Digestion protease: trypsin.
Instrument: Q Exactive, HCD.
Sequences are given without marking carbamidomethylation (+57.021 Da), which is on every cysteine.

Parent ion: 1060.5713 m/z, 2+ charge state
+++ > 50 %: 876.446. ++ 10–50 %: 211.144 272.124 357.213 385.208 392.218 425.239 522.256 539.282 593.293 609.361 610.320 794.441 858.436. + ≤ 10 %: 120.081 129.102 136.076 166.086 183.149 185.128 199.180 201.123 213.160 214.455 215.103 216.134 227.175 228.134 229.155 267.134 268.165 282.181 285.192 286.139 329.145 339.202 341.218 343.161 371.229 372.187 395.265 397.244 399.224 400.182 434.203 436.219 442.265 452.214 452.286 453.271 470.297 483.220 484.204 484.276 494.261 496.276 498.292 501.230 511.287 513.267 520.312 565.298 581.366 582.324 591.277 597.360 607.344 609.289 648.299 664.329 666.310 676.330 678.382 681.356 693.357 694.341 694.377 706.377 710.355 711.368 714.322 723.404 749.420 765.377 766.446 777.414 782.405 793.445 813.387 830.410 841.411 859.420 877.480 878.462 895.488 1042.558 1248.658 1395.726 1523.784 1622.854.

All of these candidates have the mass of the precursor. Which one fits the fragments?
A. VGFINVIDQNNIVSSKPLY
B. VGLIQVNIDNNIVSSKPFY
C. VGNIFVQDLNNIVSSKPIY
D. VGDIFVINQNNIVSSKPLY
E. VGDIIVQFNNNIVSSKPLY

Candidate E: VGDIIVQFNNNIVSSKPLY.

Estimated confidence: secure
What each peak is:
392.218: y3+ +PLY
520.312: y4+ +K
607.344: y5+ +S
694.377: y6+ +S
793.445: y7+ +V
1248.658: y11+
1395.726: y12+ +F
1523.784: y13+ +Q
1622.854: y14+ +V
272.124: b3+ +VGD
385.208: b4+ +I
498.292: b5+ +I
597.360: b6+ +V
129.102: a2+
357.213: a4+
470.297: a5+
120.081: F immonium
136.076: Y immonium